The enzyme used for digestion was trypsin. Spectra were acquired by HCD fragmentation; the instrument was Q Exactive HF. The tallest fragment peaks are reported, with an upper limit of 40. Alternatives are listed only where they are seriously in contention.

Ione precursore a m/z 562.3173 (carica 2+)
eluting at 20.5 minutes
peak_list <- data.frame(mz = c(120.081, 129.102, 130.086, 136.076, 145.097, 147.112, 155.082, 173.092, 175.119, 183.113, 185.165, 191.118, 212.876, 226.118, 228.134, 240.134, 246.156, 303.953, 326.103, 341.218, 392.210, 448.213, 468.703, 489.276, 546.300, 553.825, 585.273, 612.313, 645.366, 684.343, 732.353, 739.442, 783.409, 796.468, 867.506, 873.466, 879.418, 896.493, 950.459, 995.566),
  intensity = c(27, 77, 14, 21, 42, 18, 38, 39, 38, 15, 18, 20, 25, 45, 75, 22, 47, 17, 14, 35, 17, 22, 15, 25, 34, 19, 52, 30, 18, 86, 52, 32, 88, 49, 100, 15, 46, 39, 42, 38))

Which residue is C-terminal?
Arginine [R].

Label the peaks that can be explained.
175.119 (y(1)) | 246.156 (y(2)) | 585.273 (y(5)) | 684.343 (y(6)) | 783.409 (y(7)) | 392.210 (y(7)++) | 896.493 (y(8)) | 995.566 (y(9)) | 228.134 (b(3)) | 341.218 (b(4)) | 489.276 (y(9)-H2O++)

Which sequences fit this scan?
GAVIVVSHDAR
Match probability: 0.98

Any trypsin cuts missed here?
Zero.

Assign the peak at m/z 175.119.
Ion y(1) is the peak at m/z 175.119: the last residue (R), charge 1+.

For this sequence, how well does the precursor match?
By calculation the m/z is 562.3146, which means an error of +4.9 ppm.